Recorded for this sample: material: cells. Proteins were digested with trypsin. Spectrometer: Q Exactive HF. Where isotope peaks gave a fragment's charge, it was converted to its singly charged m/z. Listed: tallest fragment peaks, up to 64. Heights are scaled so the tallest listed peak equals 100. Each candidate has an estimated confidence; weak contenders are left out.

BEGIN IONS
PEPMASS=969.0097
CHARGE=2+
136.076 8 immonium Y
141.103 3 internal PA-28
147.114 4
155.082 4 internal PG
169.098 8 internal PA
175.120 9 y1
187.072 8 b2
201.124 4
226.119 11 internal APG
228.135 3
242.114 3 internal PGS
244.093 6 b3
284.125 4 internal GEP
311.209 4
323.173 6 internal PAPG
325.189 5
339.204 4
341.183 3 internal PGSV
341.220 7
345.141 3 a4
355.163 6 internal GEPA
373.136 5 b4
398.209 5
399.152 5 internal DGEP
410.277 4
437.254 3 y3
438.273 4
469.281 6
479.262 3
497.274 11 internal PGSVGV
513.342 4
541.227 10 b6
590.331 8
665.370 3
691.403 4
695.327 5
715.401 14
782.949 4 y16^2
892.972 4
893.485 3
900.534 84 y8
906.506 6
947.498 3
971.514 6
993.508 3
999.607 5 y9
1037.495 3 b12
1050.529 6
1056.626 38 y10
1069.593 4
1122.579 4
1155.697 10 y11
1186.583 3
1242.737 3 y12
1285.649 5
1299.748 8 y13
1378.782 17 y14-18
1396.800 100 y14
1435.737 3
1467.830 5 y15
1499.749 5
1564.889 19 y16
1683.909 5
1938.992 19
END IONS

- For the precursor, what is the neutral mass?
  In daltons, 1936.005, from (m/z − 1.00728) × 2.

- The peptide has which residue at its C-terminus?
  R = arginine.

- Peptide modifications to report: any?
  No, nothing to report.

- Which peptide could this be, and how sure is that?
  ADGEPAPGSVGVPLPGVYVR
How sure: 0.99

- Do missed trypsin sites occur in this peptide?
  The peptide contains none.

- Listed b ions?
  b2, b3, b4, b6 and b12.

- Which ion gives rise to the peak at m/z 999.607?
  That peak, m/z 999.607, is y9: the last 9 residues (VPLPGVYVR), charge 1+.

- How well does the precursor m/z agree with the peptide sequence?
  The deviation from the calculated m/z of 969.0100 is -0.3 ppm.